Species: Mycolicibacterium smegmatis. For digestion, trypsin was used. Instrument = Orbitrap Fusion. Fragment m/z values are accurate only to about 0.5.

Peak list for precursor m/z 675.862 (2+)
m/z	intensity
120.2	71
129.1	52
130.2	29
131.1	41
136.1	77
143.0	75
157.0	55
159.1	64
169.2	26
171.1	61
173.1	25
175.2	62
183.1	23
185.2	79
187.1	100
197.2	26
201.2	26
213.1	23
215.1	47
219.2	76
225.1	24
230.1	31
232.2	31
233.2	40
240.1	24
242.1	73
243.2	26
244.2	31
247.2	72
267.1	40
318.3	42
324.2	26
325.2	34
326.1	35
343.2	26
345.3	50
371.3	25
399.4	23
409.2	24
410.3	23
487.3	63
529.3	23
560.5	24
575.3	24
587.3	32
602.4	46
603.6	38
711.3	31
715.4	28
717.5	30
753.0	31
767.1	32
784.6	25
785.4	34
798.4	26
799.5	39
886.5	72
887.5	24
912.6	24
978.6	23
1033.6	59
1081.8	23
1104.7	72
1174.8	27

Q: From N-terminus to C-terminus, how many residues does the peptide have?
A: 12 residues.

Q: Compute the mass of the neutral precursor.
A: In daltons, 1349.709, from (m/z − 1.00728) × 2.

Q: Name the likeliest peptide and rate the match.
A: VFAFGNLDAQIR, 0.99

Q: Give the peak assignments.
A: 120.2: F immonium; 175.2: y1; 219.2: a2; 247.2: b2; 318.3: b3; 399.4: y3-NH3; 487.3: y4; 602.4: y5; 715.4: y6; 886.5: y8; 887.5: y8 isotope; 1033.6: y9; 1104.7: y10